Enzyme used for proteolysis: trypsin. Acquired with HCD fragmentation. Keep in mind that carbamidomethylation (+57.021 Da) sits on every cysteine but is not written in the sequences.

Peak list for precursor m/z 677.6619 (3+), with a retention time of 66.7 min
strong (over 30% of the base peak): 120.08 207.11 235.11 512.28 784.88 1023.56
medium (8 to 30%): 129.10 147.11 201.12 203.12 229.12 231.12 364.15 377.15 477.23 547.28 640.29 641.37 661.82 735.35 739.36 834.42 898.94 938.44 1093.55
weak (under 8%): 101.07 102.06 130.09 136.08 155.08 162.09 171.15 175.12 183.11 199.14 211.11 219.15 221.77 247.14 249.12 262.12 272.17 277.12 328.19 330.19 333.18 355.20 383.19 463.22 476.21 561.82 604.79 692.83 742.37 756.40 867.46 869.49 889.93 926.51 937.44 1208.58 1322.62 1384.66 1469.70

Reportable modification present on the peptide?
The answer is no.

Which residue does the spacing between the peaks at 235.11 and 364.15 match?
gap=129.04; residue=glutamate (E); residue mass=129.04

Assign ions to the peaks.
147.11 → y1
333.18 → y3
477.23 → y5
640.29 → y6
739.36 → y7
867.46 → y8
1093.55 → y10
547.28 → y10^2
1208.58 → y11
604.79 → y11^2
1322.62 → y12
661.82 → y12^2
1469.70 → y13
735.35 → y13^2
784.88 → y14^2
834.42 → y15^2
898.94 → y16^2
235.11 → b2
364.15 → b3
463.22 → b4
129.10 → y1-18
130.09 → y1-17
889.93 → y16-18^2
207.11 → a2
171.15 → int. VV-28
199.14 → int. VV
201.12 → int. EV-28
211.11 → int. EV-18
219.15 → int. VF-28
229.12 → int. EV
247.14 → int. VF
249.12 → int. FE-28
262.12 → int. FN
277.12 → int. FE
328.19 → int. EVV
355.20 → int. PEK
377.15 → int. FND
476.21 → int. VFND
102.06 → E immonium
120.08 → F immonium
136.08 → Y immonium

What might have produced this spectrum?
SFEVVFNDPEKVYGSGEK (0.99)

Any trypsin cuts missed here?
The sequence shows 1: after K11.

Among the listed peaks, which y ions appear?
y1, y3, y5, y6, y7, y8, y10, y11, y12, y13, y14, y15 and y16.

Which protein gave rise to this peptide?
Thioredoxin-interacting protein (TXNIP, Q9H3M7), residues 9 to 26.